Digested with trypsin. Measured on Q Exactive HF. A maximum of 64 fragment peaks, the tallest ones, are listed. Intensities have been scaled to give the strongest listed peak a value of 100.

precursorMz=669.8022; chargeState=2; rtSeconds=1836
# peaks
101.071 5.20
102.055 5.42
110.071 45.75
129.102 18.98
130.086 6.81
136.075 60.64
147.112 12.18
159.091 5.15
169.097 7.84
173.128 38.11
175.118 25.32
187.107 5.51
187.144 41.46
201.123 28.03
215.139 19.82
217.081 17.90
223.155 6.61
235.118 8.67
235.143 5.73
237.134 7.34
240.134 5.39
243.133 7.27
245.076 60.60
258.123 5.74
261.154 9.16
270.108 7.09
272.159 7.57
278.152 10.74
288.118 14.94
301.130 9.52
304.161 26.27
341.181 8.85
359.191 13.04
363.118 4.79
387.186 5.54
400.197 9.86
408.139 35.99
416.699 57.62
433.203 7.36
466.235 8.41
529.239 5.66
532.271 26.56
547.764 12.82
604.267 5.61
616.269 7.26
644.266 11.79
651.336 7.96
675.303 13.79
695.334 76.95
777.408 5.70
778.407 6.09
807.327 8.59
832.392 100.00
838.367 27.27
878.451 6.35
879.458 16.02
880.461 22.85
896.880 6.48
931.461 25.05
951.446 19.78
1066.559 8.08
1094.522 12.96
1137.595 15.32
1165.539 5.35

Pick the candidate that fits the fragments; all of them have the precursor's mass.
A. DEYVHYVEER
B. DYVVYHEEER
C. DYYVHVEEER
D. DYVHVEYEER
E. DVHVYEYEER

Answer: A
Matched b and y ions per candidate: 15 for A, 3 for B, 3 for C, 3 for D and 3 for E.

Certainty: secure
What each peak is:
ion	m/z
imm(E)	102.055
imm(H)	110.071
imm(Y)	136.075
y1	175.118
a2	217.081
VH internal	237.134
b2	245.076
HY internal	301.130
y2	304.161
YVH internal	400.197
b3	408.139
y6^2+	416.699
y3	433.203
y7^2+	466.235
EYVH internal	529.239
y4	532.271
y8^2+	547.764
a5	616.269
b5	644.266
y5	695.334
b6	807.327
y6	832.392
y7	931.461
y8	1094.522